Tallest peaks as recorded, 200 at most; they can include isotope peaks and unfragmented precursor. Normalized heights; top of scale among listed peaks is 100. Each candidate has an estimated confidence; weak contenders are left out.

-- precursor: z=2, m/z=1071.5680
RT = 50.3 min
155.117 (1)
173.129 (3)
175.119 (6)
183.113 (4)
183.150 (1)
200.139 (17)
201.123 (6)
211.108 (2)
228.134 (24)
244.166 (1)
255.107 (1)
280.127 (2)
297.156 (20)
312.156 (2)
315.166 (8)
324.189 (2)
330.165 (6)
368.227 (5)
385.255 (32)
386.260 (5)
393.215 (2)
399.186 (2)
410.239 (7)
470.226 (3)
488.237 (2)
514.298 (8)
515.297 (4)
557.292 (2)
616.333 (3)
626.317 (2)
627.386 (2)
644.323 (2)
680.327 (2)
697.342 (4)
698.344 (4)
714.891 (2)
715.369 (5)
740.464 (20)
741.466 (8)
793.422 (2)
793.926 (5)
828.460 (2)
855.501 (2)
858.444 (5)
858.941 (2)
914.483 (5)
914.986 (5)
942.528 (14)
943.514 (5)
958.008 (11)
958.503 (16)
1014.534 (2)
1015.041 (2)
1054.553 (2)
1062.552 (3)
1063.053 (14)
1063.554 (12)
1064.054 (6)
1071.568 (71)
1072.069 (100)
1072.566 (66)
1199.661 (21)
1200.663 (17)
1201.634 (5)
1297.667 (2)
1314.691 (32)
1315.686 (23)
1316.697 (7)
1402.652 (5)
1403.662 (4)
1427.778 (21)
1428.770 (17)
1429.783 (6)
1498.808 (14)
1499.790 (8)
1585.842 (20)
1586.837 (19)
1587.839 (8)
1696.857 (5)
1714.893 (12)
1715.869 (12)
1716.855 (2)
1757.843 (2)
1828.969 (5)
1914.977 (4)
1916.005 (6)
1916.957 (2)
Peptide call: NLSLESAIDKESDLLEPLR (confident)
Elemental formula: C92H156N24O34 | Monoisotopic mass: 2141.1216 Da | Stretches of unproven order: K10-E11, P17-L18
Ions assigned:
173.129 → internal-LS-CO
175.119 → y1
183.113 → internal-LS-H2O
200.139 → a2
201.123 → internal-LS
211.108 → b2-NH3
228.134 → b2
297.156 → b3-H2O
312.156 → internal-SLE-H2O
315.166 → b3
330.165 → internal-SLE
368.227 → y3-NH3
385.255 → y3
386.260 → y3 13C
410.239 → b4-H2O
514.298 → y4
515.297 → y4 13C
557.292 → b5
616.333 → a6
626.317 → b6-H2O
627.386 → y5
644.323 → b6
697.342 → b7-H2O
715.369 → b7
740.464 → y6
741.466 → y6 13C
793.422 → y14 2+
855.501 → y7
914.483 → y16 2+
914.986 → y16 2+ 13C
942.528 → y8
958.008 → y17 2+
958.503 → y17 2+ 13C
1014.534 → y18 2+
1015.041 → y18 2+ 13C
1054.553 → b10-NH3
1062.552 → parent-H2O 2+
1063.053 → parent-NH3 2+
1063.554 → parent-NH3 2+ 13C
1064.054 → parent-NH3 2+ 13C2
1071.568 → parent 2+
1072.069 → parent 2+ 13C
1072.566 → parent 2+ 13C2
1199.661 → y10
1200.663 → y10 13C
1297.667 → y11-NH3
1314.691 → y11
1315.686 → y11 13C
1316.697 → y11 13C2
1402.652 → b13
1403.662 → b13 13C
1427.778 → y12
1428.770 → y12 13C
1429.783 → y12 13C2
1498.808 → y13
1585.842 → y14
1586.837 → y14 13C
1587.839 → y14 13C2
1696.857 → y15-H2O
1714.893 → y15
1914.977 → y17

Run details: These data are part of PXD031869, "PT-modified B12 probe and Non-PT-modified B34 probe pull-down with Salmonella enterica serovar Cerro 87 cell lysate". Organism(s): Salmonella enterica subsp. enterica serovar Cerro. Sample conditions: strain: Cerro 87; material: cell lysate pull-down; medium: LB; treatment: PT-modified DNA probe B12 pull-down. Digestion was done with trypsin. Instrument used: Q Exactive.